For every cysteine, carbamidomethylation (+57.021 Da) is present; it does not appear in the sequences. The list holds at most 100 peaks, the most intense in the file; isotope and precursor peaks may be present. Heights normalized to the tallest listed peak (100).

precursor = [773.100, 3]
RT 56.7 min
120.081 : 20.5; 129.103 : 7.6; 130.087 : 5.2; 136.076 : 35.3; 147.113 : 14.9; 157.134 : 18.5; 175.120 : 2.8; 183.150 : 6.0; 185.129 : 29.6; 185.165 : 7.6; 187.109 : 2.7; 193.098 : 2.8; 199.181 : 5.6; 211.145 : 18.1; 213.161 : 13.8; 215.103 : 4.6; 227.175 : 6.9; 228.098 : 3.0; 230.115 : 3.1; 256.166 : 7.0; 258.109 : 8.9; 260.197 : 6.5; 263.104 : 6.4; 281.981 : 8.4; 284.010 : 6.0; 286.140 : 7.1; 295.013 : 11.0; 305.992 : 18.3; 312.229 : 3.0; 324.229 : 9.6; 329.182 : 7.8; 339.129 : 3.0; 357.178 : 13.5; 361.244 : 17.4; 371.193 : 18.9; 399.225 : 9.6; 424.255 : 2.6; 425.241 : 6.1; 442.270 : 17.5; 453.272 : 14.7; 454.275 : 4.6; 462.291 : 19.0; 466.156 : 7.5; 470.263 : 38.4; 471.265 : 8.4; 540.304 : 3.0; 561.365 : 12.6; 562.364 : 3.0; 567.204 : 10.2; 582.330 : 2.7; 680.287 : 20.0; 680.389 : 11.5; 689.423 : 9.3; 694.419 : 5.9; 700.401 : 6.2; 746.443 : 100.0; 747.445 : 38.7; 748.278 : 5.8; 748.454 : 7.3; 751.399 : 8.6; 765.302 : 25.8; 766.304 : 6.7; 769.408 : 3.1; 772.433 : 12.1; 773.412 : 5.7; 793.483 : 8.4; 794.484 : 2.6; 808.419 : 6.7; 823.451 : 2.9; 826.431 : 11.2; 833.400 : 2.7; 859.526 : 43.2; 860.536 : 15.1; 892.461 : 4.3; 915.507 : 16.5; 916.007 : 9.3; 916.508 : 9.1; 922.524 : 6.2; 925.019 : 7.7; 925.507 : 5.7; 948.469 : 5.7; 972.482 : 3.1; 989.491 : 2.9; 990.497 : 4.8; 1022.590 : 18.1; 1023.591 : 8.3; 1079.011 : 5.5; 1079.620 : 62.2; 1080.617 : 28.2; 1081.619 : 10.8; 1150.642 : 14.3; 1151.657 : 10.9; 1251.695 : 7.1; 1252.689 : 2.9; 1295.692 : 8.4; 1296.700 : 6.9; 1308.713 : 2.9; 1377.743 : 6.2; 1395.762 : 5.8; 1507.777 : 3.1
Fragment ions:
m/z 147.113: y(1) +K
m/z 260.197: y(2) +I
m/z 361.244: y(3) +T
m/z 462.291: y(4) +T
m/z 561.365: y(5) +V
m/z 689.423: y(6) +Q
m/z 746.443: y(7) +G
m/z 859.526: y(8) +L
m/z 1022.590: y(9) +Y
m/z 1079.620: y(10) +G
m/z 540.304: y(10)^2
m/z 1150.642: y(11) +A
m/z 1251.695: y(12) +T
m/z 1308.713: y(13) +G
m/z 1395.762: y(14) +S
m/z 185.129: b(2) +LA
m/z 256.166: b(3) +A
m/z 371.193: b(4) +D
m/z 470.263: b(5) +V
m/z 680.389: b(7) +PL
m/z 793.483: b(8) +I
m/z 922.524: b(9) +E
m/z 1295.692: b(14)
m/z 129.103: y(1)-H2O
m/z 130.087: y(1)-NH3
m/z 1377.743: y(14)-H2O
m/z 1507.777: y(15)-NH3
m/z 915.507: y(18)-H2O^2
m/z 157.134: a(2)
m/z 442.270: a(5)
m/z 183.150: int(PL-CO)
m/z 187.109: int(DV-CO)
m/z 199.181: int(LI-CO)
m/z 211.145: int(PL)
m/z 215.103: int(DV)
m/z 227.175: int(LI)
m/z 230.115: int(GTA)
m/z 258.109: int(AAD)
m/z 286.140: int(ADV)
m/z 324.229: int(PLI)
m/z 329.182: int(QVT)
m/z 357.178: int(AADV)
m/z 425.241: int(DVPL)
m/z 453.272: int(PLIE)
m/z 136.076: immonium Y
m/z 454.275: int(PLIE)+i
m/z 471.265: b(5)+i
m/z 562.364: y(5)+i
m/z 747.445: y(7)+i
m/z 748.454: y(7)+2i
m/z 794.484: b(8)+i
m/z 860.536: y(8)+i
m/z 916.007: y(18)-H2O^2+i
m/z 916.508: y(18)-H2O^2+2i
m/z 1023.591: y(9)+i
m/z 1080.617: y(10)+i
m/z 1081.619: y(10)+2i
m/z 1252.689: y(12)+i
m/z 1296.700: b(14)+i
Sequence: LAADVPLIESGTAGYLGQVTTIK
Probability: 0.90
Matched intensity: 73% | Backbone bonds with an ion: 20 of 22 | From protein: SUMO-activating enzyme subunit 2 (UBA2, Q9UBT2) | Location: 130-152 | Taxon: Homo sapiens | Precursor neutral mass: 2316.278 Da

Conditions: The sample comes from Homo sapiens. Fragmentation method: HCD.